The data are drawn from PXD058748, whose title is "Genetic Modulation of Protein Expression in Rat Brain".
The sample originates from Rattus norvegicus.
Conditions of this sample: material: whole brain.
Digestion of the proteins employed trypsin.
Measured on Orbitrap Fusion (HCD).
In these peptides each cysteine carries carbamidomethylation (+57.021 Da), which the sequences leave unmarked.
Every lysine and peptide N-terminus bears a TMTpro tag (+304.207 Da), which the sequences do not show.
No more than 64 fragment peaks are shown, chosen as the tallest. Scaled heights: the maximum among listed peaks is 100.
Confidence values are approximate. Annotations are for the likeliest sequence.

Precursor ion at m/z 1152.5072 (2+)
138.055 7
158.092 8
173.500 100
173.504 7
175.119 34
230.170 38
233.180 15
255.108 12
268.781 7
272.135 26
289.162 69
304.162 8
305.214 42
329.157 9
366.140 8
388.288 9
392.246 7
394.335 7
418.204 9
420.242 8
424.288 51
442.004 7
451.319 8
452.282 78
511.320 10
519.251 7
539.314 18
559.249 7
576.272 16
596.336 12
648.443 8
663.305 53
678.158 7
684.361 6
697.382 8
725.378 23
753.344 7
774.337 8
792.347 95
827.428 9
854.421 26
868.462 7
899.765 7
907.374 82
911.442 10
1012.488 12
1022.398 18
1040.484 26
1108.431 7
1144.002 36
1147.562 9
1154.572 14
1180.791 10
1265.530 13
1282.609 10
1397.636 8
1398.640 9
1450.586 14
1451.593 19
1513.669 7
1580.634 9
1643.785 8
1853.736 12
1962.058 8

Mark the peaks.
792.347 y7
907.374 y8
452.282 b1
289.162 y2
663.305 y6
424.288 a1
305.214 intact tag
1144.002 prec-NH3++
175.119 y1
1040.484 b7
854.421 b5
272.135 y2-NH3
725.378 b4
1451.593 y13 isotope
1022.398 y9
539.314 b2
576.272 y5
1450.586 y13
1012.488 a7
596.336 b3
1282.609 b9
511.320 a2
911.442 b6
418.204 y3
1398.640 b10 isotope
158.092 y1-NH3
774.337 y7-H2O
1397.636 b10
697.382 a4
519.251 y4
559.249 y5-NH3

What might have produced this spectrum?
FSGEEGEIEDDESGTENR
P(correct): 0.99

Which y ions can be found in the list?
y1, y2, y3, y4, y5, y6, y7, y8, y9 and y13.